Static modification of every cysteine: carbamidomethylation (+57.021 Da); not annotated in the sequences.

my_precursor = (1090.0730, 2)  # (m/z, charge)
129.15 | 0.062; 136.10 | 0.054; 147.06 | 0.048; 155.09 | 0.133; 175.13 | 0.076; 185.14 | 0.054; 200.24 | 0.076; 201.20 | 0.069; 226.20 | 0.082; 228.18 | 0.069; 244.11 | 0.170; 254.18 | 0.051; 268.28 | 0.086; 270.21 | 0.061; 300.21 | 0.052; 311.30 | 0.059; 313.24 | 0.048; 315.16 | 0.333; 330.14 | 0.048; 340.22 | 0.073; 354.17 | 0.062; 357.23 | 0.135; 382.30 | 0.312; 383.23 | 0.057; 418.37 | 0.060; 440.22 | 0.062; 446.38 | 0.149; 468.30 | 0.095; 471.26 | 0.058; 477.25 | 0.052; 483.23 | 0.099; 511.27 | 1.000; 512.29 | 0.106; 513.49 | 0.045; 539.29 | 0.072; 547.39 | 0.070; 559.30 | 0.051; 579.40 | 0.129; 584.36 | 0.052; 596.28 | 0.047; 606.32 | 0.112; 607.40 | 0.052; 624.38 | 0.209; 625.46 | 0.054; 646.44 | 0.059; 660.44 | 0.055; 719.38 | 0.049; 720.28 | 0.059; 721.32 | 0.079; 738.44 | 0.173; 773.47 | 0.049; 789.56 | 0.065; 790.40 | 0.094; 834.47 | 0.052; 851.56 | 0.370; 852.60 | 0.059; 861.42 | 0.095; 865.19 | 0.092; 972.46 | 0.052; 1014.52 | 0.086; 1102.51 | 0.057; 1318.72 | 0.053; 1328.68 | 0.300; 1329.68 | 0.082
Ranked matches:
- (+26)-AGLNEINLPELQAGSSIMPAK, probability 90%
PTMs: an acetaldehyde adduct on the N-terminus
Calculated mass: 2178.1355 Da
Explained intensity: 68%
Backbone bonds with an ion: 15 of 20
Observed mass: 2178.131 Da
Residues whose order the peaks leave open: A1-G2, P9-E10, L11-Q12, G14-S15, P19-A20
Ion assignments:
129.15 | 0.062 y1-18; 136.10 | 0.054 unassigned; 147.06 | 0.048 y1; 155.09 | 0.133 b2; 175.13 | 0.076 unassigned; 185.14 | 0.054 unassigned; 200.24 | 0.076 y2-18; 201.20 | 0.069 unassigned; 226.20 | 0.082 unassigned; 228.18 | 0.069 unassigned; 244.11 | 0.170 unassigned; 254.18 | 0.051 unassigned; 268.28 | 0.086 b3; 270.21 | 0.061 unassigned; 300.21 | 0.052 unassigned; 311.30 | 0.059 unassigned; 313.24 | 0.048 unassigned; 315.16 | 0.333 y3; 330.14 | 0.048 unassigned; 340.22 | 0.073 unassigned; 354.17 | 0.062 a4; 357.23 | 0.135 unassigned; 382.30 | 0.312 b4; 383.23 | 0.057 b4 iso1; 418.37 | 0.060 unassigned; 440.22 | 0.062 unassigned; 446.38 | 0.149 y4; 468.30 | 0.095 unassigned; 471.26 | 0.058 unassigned; 477.25 | 0.052 unassigned; 483.23 | 0.099 a5; 511.27 | 1.000 b5; 512.29 | 0.106 b5 iso1; 513.49 | 0.045 unassigned; 539.29 | 0.072 unassigned; 547.39 | 0.070 unassigned; 559.30 | 0.051 y5; 579.40 | 0.129 unassigned; 584.36 | 0.052 unassigned; 596.28 | 0.047 a6; 606.32 | 0.112 b6-18; 607.40 | 0.052 unassigned; 624.38 | 0.209 b6; 625.46 | 0.054 b6 iso1; 646.44 | 0.059 y6; 660.44 | 0.055 unassigned; 719.38 | 0.049 unassigned; 720.28 | 0.059 b7-18; 721.32 | 0.079 b7-17; 738.44 | 0.173 b7; 773.47 | 0.049 y8-17; 789.56 | 0.065 unassigned; 790.40 | 0.094 y8; 834.47 | 0.052 b8-17; 851.56 | 0.370 b8; 852.60 | 0.059 b8 iso1; 861.42 | 0.095 y9; 865.19 | 0.092 unassigned; 972.46 | 0.052 y10-17; 1014.52 | 0.086 unassigned; 1102.51 | 0.057 y11; 1318.72 | 0.053 b12; 1328.68 | 0.300 y13; 1329.68 | 0.082 y13 iso1

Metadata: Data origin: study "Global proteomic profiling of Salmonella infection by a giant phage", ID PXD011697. Recorded for this sample: organism: Salmonella enterica serovar Typhimurium; material: cells; medium: M9CA medium with glucose. Protease for the digest: trypsin. Data were collected on Orbitrap Fusion Lumos. Expect fragment mass errors of up to 0.5 m/z.